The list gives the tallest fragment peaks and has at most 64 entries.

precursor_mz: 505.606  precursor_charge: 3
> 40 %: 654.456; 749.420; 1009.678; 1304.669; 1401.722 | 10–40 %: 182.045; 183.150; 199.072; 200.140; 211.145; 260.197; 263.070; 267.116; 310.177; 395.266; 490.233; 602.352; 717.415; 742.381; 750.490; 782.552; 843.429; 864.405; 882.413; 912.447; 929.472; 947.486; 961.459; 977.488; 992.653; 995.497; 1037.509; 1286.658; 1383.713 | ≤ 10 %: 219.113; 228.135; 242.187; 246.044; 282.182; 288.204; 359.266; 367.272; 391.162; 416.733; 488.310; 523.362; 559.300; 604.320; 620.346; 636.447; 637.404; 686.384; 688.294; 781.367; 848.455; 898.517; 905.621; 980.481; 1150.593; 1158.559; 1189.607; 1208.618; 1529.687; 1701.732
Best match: LPPGLGHTSMTIYK (secure, 99%)
Chemical formula: C69H111N17O19S
Matched intensity: 31%
Cleavages seen: 8 of 13
Source protein: Transcriptional regulatory protein SIN3 (SIN3, P22579)
Organism: Saccharomyces cerevisiae
Order not shown by the fragments: P3-G4, S9-I12, Y13-K14
Assigned peaks: [(183.150, "a2"), (211.145, "b2"), (228.135, "internal GLG"), (310.177, "y2"), (559.300, "internal PPGLGH"), (742.381, "y6"), (843.429, "y7"), (980.481, "y8"), (1037.509, "y9"), (1150.593, "y10"), (1189.607, "y11-H2O"), (1286.658, "y12-H2O"), (1304.669, "y12"), (1383.713, "y13-H2O"), (1401.722, "y13")]

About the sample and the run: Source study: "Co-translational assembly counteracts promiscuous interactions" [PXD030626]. Species: Saccharomyces cerevisiae. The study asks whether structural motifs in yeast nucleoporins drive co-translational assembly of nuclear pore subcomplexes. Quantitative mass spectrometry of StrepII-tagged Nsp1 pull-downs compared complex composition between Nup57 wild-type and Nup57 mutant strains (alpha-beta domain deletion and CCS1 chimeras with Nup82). Sample conditions: material: affinity pull-down eluate. Proteolysis was carried out with trypsin. Spectra were acquired on Orbitrap Fusion Lumos. These are deconvoluted peaks, so an ion of higher charge, the precursor included, can appear at its 1+ m/z.